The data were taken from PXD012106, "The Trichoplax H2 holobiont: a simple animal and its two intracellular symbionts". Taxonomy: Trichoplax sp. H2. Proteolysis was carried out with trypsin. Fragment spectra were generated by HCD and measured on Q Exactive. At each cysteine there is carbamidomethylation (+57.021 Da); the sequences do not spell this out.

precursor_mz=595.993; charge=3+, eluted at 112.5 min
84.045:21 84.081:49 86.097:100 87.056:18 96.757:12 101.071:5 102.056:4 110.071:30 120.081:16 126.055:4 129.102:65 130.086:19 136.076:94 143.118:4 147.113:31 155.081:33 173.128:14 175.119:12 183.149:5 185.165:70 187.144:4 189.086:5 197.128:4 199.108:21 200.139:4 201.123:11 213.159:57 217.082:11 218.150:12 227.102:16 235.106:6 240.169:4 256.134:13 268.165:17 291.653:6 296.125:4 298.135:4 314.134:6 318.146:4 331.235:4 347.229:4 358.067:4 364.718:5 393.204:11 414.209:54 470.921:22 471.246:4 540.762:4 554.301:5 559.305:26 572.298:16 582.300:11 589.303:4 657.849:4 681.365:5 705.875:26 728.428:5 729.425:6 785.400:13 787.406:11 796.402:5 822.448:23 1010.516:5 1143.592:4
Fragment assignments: y1 (147.113), y2 (218.150), y3 (331.235), y7 (822.448), y10 (1143.592), y10^2 (572.298), y13^2 (705.875), y13^3 (470.921), y14^2 (787.406), b2 (213.159), y1-H2O (129.102), y1-NH3 (130.086), y2-H2O (200.139), y2-NH3 (201.123), y8-H2O^2 (471.246), a2 (185.165), int(PG) (155.081), int(PGL) (268.165), int(YPG) (318.146), immonium E-H2O (84.045), immonium K-NH3 (84.081), immonium L/I (86.097), immonium Q (101.071), immonium E (102.056), immonium H (110.071), immonium Y (136.076)
Leading candidate: VLYPGLPSHPQHEIAK
Probability correct: 90%
Formula: C83H128N22O22
Bonds covered: 7 of 15
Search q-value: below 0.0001
Protein: cystathionine gamma-lyase (TRIADDRAFT_36312, B3S3W7)
Position in protein: 278-293